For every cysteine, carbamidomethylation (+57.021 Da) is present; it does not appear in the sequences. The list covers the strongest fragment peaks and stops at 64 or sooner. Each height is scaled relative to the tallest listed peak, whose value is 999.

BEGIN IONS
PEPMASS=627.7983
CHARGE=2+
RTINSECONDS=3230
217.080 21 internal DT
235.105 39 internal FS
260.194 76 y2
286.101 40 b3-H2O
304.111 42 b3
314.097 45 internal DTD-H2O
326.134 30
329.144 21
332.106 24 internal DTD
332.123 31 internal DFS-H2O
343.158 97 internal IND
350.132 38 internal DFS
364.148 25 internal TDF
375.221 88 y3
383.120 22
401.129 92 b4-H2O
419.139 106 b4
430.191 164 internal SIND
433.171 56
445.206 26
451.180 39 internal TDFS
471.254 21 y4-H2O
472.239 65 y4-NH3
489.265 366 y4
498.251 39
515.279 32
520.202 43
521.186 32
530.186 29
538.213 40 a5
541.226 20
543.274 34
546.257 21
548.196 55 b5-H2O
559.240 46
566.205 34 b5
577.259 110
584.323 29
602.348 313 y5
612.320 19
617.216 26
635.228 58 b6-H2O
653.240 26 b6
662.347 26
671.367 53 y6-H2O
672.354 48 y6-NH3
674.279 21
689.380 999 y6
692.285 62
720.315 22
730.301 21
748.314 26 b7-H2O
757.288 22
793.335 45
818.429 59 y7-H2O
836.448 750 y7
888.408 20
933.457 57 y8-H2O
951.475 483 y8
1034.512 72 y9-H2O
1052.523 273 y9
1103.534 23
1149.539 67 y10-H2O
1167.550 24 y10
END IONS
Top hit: SDTDFSINDLK (firm, 99%)
Chemical formula: C53H83N13O22; Calculated monoisotopic mass: 1253.5776 Da; Mass error: +3.6 ppm; Bond coverage: 9 of 10; Order not shown by the fragments: L10-K11

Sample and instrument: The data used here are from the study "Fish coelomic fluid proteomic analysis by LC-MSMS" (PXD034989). Digested with trypsin. What were the spectra measured on? timsTOF Pro.